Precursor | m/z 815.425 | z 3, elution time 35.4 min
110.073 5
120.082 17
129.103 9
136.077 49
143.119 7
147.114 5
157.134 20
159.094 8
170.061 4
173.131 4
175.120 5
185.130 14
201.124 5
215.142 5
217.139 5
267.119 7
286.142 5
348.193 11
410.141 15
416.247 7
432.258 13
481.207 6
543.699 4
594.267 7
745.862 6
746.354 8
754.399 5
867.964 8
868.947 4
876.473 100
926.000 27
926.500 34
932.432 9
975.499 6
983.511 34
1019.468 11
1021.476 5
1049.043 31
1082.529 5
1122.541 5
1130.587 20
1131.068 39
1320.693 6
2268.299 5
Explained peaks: 175.120 y(1) +R, 432.258 y(3) +KE, 754.399 y(12)^2+, 876.473 y(14)^2+ +PF, 926.000 y(15)^2+ +V, 983.511 y(16)^2+ +D, 1049.043 y(17)^2+ +M, 1130.587 y(18)^2+ +Y, 185.130 b(2) +AL, 348.193 b(3) +Y, 594.267 b(5) +MD, 867.964 y(14)-NH3^2+, 157.134 a(2), 410.141 YMD internal, 120.082 immonium F, 136.077 immonium Y, 926.500 y(15)^2+ isotope
Peptide: ALYMDVPFAFPNRYVLDKER
Estimated probability: 90%
Modified residues: none; Formula: C114H170N28O30S; Bonds covered: 8 of 19; Protein match: Heterodisulfide reductase subunit A (C3Y92_17700, A0A4P6I4P8); Protein positions: 132-151; Precursor neutral mass: 2443.253 Da; Order not shown by the fragments: A1-L2, P7-F8, A9-D17, K18-E19

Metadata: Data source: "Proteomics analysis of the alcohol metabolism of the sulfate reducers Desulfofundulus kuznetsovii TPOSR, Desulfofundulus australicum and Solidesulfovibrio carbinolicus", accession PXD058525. Proteins were digested with trypsin. Peptides were fragmented with HCD and the spectra were recorded on Orbitrap Exploris 480.